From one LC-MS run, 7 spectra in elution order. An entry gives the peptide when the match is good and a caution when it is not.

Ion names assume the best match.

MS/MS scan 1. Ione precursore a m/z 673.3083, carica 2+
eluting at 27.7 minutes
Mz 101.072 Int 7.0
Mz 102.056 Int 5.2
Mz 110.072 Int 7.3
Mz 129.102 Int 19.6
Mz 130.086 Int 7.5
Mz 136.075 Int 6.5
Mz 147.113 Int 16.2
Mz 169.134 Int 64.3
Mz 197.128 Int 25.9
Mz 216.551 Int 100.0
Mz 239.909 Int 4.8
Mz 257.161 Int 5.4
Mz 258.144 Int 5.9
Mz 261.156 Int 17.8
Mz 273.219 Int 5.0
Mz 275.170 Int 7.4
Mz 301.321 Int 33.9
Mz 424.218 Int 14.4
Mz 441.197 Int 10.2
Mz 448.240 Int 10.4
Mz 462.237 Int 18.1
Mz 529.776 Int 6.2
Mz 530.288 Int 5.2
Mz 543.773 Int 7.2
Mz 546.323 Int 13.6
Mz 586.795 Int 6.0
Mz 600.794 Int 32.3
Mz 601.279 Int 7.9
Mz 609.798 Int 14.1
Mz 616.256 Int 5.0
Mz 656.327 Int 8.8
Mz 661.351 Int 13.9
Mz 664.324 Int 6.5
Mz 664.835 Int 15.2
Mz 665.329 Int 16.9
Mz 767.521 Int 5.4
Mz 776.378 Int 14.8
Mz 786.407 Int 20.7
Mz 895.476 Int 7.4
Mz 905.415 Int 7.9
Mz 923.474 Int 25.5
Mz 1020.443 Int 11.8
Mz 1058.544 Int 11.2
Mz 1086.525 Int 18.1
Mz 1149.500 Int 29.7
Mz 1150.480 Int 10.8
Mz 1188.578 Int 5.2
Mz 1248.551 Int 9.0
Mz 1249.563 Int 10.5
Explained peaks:
| m/z | ion |
|---|---|
| 147.113 | y1 |
| 275.170 | y2 |
| 546.323 | y5 |
| 661.351 | y6 |
| 776.378 | y7 |
| 905.415 | y8 |
| 1020.443 | y9 |
| 1149.500 | y10 |
| 1248.551 | y11 |
| 197.128 | b2 |
| 441.197 | b4 |
| 129.102 | y1-H2O |
| 130.086 | y1-NH3 |
| 257.161 | y2-H2O |
| 258.144 | y2-NH3 |
| 169.134 | a2 |
| 101.072 | immonium Q |
| 102.056 | immonium E |
| 1249.563 | y11 isotope |
Candidate: PVEDEDDTGLQK
Est. probability: 99%
Error: -1.8 ppm | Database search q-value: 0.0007 | Taxon: Mus musculus

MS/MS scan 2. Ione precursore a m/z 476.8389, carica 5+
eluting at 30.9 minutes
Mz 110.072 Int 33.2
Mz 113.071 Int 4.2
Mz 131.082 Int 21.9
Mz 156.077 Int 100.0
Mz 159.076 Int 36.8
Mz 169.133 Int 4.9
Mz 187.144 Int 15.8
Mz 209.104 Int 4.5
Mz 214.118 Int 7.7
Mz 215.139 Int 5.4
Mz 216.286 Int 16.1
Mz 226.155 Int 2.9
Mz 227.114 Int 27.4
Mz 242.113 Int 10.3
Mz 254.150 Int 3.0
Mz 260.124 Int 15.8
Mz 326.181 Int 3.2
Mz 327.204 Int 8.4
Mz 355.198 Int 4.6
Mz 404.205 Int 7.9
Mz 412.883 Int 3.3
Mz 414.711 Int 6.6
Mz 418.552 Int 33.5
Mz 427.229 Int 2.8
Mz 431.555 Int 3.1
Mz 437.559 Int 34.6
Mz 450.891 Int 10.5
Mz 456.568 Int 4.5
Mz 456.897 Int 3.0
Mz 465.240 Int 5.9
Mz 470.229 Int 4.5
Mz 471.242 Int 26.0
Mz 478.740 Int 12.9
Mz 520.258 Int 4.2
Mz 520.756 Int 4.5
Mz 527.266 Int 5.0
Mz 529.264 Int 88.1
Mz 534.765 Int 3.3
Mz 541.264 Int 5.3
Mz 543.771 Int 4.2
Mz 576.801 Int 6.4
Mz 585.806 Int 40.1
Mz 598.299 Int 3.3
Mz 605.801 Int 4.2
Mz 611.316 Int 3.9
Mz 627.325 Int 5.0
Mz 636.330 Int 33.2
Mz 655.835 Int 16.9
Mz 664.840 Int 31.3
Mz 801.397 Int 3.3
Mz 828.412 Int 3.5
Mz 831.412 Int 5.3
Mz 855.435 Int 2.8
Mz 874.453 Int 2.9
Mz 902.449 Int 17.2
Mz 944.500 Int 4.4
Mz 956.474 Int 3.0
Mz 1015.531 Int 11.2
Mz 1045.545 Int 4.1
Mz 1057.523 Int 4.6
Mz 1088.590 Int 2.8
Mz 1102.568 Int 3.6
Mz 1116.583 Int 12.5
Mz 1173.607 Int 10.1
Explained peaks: no ion series assigned
Candidate: none found

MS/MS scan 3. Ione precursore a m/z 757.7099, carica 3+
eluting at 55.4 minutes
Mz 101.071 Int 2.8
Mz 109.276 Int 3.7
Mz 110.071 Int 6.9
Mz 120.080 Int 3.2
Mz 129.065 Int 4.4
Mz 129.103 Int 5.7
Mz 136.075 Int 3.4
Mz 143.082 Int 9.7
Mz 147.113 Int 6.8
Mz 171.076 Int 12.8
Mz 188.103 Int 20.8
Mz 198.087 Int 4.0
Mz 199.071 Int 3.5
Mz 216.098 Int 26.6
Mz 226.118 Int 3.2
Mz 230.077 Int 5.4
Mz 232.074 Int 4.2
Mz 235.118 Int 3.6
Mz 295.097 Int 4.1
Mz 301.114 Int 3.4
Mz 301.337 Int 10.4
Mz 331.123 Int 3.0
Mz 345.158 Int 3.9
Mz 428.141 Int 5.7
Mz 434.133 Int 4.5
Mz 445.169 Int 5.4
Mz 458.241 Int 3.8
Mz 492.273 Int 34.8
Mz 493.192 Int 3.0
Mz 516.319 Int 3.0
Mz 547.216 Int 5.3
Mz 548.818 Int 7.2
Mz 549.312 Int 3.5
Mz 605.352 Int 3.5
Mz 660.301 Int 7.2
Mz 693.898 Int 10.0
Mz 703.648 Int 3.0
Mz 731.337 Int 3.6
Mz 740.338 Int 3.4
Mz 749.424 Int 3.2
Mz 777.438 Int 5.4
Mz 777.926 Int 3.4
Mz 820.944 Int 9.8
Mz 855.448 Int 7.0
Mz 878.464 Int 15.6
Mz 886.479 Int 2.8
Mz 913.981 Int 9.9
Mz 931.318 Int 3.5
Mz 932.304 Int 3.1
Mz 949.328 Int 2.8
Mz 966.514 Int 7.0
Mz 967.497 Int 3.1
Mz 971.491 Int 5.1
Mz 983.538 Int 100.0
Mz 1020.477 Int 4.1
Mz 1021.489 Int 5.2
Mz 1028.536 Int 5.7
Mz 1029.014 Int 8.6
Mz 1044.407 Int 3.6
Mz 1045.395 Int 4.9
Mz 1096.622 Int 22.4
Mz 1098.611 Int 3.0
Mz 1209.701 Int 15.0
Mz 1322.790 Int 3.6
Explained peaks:
| m/z | ion |
|---|---|
| 147.113 | y1 |
| 516.319 | y4 |
| 886.479 | y7 |
| 983.538 | y8 |
| 492.273 | y8^2+ |
| 1096.622 | y9 |
| 548.818 | y9^2+ |
| 1209.701 | y10 |
| 605.352 | y10^2+ |
| 1322.790 | y11 |
| 777.438 | y13^2+ |
| 820.944 | y14^2+ |
| 878.464 | y15^2+ |
| 913.981 | y16^2+ |
| 971.491 | y17^2+ |
| 1028.536 | y18^2+ |
| 216.098 | b2 |
| 445.169 | b4 |
| 949.328 | b9 |
| 129.103 | y1-H2O |
| 966.514 | y8-NH3 |
| 198.087 | b2-H2O |
| 199.071 | b2-NH3 |
| 428.141 | b4-NH3 |
| 931.318 | b9-H2O |
| 932.304 | b9-NH3 |
| 1044.407 | b10-H2O |
| 1045.395 | b10-NH3 |
| 188.103 | a2 |
| 226.118 | internal PQ |
| 230.077 | internal ND |
| 232.074 | internal CQ |
| 301.114 | internal NDA |
| 331.123 | internal TND |
| 345.158 | internal CQI |
| 434.133 | internal N(deam)SCQ |
| 458.241 | internal CQII |
| 101.071 | immonium Q |
Candidate: NTNDAN(deam)SCQIIIPQNQVNRK
Est. probability: 98%
Error: +0.2 ppm | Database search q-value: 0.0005

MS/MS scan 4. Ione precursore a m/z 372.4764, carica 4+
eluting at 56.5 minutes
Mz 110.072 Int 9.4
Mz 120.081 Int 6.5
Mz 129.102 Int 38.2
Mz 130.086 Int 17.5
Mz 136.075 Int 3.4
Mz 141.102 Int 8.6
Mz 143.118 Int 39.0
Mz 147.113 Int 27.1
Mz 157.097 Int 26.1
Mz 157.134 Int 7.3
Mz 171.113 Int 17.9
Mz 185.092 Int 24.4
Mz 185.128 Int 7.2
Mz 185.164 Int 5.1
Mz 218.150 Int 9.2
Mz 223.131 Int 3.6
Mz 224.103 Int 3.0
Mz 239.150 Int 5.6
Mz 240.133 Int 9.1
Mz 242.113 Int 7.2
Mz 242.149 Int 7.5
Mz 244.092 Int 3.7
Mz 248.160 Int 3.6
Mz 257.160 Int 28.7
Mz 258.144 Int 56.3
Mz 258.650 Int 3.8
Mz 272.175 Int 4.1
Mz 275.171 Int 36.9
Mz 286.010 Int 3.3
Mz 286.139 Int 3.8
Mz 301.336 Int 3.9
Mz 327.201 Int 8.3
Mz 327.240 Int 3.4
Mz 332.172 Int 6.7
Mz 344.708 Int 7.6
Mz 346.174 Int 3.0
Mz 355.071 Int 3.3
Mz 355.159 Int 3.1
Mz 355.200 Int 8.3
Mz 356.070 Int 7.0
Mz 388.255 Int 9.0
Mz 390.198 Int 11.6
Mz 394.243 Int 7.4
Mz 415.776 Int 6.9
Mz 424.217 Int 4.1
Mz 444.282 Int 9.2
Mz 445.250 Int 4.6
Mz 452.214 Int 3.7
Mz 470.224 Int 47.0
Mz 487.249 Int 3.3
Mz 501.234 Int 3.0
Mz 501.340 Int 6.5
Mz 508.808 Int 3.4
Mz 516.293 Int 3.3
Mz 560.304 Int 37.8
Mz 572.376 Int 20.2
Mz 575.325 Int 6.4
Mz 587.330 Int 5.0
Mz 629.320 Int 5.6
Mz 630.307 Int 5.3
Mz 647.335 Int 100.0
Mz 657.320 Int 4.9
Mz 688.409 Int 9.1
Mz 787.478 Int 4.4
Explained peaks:
| m/z | ion |
|---|---|
| 147.113 | y1 |
| 575.325 | y6 |
| 688.409 | y7 |
| 344.708 | y7^2+ |
| 787.478 | y8 |
| 394.243 | y8^2+ |
| 332.172 | b3 |
| 223.131 | b4^2+ |
| 516.293 | b5 |
| 258.650 | b5^2+ |
| 587.330 | b6 |
| 129.102 | y1-H2O |
| 130.086 | y1-NH3 |
| 110.072 | immonium H |
Candidate: PPHLAALVLARGGSK
Est. probability: 90%
Error: -1.0 ppm | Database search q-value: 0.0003 | Taxon: Mus musculus

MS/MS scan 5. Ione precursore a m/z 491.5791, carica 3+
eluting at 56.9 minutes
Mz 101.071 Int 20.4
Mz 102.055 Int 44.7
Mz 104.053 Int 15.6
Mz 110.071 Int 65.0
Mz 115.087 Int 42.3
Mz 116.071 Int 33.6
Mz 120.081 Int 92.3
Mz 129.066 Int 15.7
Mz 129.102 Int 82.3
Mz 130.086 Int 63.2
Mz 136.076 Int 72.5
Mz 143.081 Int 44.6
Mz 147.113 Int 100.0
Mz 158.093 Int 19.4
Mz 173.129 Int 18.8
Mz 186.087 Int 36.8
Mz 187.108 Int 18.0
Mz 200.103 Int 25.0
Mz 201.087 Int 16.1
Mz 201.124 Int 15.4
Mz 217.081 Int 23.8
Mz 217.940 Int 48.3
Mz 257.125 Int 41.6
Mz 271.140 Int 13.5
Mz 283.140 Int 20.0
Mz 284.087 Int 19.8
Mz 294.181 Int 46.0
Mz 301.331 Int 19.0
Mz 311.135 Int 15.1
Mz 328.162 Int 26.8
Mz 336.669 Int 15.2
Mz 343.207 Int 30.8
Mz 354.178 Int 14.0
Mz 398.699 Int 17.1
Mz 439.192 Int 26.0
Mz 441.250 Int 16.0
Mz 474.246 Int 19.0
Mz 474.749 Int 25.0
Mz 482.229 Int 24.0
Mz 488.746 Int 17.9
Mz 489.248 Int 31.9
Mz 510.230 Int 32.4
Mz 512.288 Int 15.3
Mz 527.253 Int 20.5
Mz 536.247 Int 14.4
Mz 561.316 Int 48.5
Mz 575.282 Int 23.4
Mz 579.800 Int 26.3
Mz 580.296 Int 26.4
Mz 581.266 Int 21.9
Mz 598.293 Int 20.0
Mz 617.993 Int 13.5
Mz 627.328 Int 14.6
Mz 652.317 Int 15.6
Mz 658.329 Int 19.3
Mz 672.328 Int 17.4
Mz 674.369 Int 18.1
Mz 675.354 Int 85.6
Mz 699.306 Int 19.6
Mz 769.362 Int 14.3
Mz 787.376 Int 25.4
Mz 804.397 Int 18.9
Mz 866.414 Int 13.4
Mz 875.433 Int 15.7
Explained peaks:
| m/z | ion |
|---|---|
| 116.071 | y1 |
| 187.108 | y2 |
| 343.207 | y3 |
| 561.316 | y5 |
| 675.354 | y6 |
| 804.397 | y7 |
| 875.433 | y8 |
| 143.081 | b2 |
| 257.125 | b3 |
| 328.162 | b4 |
| 527.253 | b7 |
| 598.293 | b8 |
| 658.329 | y6-NH3 |
| 787.376 | y7-NH3 |
| 311.135 | b4-NH3 |
| 510.230 | b7-NH3 |
| 581.266 | b8-NH3 |
| 115.087 | a2 |
| 200.103 | internal AAG |
| 271.140 | internal AAAG |
| 102.055 | immonium E |
| 120.081 | immonium F |
Candidate: AANAAAGAAENAFRAP
Est. probability: 99%
Error: -0.9 ppm | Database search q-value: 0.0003

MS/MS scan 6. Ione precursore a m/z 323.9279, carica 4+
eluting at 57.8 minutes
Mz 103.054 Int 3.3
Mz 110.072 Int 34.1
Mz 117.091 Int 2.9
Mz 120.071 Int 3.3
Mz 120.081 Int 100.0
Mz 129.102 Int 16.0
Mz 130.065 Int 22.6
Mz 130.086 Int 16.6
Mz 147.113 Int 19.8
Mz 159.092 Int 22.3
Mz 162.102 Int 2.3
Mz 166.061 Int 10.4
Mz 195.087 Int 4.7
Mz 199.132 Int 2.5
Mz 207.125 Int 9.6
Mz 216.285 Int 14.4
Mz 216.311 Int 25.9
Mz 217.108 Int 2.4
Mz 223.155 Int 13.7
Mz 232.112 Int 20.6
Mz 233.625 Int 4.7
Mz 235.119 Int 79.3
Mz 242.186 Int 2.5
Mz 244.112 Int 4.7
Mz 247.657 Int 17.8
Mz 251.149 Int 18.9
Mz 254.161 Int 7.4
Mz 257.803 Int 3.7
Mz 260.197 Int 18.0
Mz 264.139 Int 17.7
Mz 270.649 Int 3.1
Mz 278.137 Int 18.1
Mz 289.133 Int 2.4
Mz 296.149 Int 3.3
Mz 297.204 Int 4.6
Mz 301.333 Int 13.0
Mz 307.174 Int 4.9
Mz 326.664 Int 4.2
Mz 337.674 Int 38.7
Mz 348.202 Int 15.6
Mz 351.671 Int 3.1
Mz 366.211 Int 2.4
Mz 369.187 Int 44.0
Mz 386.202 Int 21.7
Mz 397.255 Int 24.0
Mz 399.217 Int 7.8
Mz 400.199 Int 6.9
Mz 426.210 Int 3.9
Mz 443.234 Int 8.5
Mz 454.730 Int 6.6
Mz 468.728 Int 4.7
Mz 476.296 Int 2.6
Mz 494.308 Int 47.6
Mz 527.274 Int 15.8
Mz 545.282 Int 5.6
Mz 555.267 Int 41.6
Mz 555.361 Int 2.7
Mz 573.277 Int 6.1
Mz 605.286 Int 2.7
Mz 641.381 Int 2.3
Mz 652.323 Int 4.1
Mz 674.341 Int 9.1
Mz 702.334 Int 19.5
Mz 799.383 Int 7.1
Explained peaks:
| m/z | ion |
|---|---|
| 147.113 | y1 |
| 260.197 | y2 |
| 397.255 | y3 |
| 199.132 | y3^2+ |
| 494.308 | y4 |
| 247.657 | y4^2+ |
| 641.381 | y5 |
| 399.217 | y9^3+ |
| 233.625 | b4^2+ |
| 652.323 | b5 |
| 326.664 | b5^2+ |
| 799.383 | b6 |
| 400.199 | b6^2+ |
| 129.102 | y1-H2O |
| 130.086 | y1-NH3 |
| 242.186 | y2-H2O |
| 476.296 | y4-H2O |
| 348.202 | internal PHI |
| 369.187 | internal PRD |
| 555.267 | internal PRDW |
| 605.286 | internal RDWF |
| 702.334 | internal PRDWF |
| 110.072 | immonium H |
| 120.081 | immonium F |
| 159.092 | immonium W |
Candidate: PPRDWFPHIK
Est. probability: 99%
Error: -0.1 ppm | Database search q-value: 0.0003 | Taxon: Mus musculus

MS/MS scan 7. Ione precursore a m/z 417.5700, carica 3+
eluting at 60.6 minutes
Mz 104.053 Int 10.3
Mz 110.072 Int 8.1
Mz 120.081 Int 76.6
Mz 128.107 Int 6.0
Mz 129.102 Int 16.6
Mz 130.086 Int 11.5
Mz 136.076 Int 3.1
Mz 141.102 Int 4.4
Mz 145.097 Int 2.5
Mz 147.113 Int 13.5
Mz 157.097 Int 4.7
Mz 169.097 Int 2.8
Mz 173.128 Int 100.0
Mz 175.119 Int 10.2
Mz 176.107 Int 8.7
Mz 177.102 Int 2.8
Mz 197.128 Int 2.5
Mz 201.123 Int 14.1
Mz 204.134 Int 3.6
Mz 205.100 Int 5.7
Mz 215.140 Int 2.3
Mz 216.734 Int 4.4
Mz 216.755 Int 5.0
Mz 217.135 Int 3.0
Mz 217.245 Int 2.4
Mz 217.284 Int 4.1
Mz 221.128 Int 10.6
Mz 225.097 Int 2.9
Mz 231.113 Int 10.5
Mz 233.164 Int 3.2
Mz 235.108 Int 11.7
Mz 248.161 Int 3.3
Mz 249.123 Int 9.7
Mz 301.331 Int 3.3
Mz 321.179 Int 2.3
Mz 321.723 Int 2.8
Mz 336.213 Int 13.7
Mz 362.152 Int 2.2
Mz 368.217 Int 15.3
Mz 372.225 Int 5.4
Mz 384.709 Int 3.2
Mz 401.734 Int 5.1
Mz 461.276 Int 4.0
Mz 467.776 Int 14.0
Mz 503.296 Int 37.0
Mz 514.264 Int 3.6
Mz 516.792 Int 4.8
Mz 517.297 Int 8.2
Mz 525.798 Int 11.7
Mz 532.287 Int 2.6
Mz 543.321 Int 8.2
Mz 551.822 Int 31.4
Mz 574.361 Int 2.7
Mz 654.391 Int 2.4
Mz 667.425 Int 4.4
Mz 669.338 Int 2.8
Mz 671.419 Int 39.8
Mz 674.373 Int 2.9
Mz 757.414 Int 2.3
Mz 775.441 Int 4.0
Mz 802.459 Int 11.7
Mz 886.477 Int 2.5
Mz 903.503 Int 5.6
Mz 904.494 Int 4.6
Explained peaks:
| m/z | ion |
|---|---|
| 147.113 | y1 |
| 574.361 | y5 |
| 671.419 | y6 |
| 336.213 | y6^2+ |
| 802.459 | y7 |
| 401.734 | y7^2+ |
| 903.503 | y8 |
| 201.123 | b2 |
| 129.102 | y1-H2O |
| 130.086 | y1-NH3 |
| 654.391 | y6-NH3 |
| 886.477 | y8-NH3 |
| 173.128 | a2 |
| 197.128 | internal PV |
| 221.128 | internal FT-CO |
| 231.113 | internal FT-H2O |
| 249.123 | internal FT |
| 104.053 | immonium M |
| 120.081 | immonium F |
Candidate: SIFTMPVRTAK
Est. probability: 99%
Error: +2.3 ppm | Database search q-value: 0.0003 | Taxon: Mus musculus

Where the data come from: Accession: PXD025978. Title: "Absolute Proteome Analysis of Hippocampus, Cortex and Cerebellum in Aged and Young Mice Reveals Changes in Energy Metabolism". The sample comes from Mus musculus. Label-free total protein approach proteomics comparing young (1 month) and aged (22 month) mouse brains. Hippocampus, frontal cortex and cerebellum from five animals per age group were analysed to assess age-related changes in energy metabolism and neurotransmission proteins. Recorded for this sample: strain: C57BL/10J; extract: SDS lysate, MED FASP LysC and trypsin digest. Protease for the digest: trypsin. Instrument and fragmentation method: Q Exactive HF, HCD.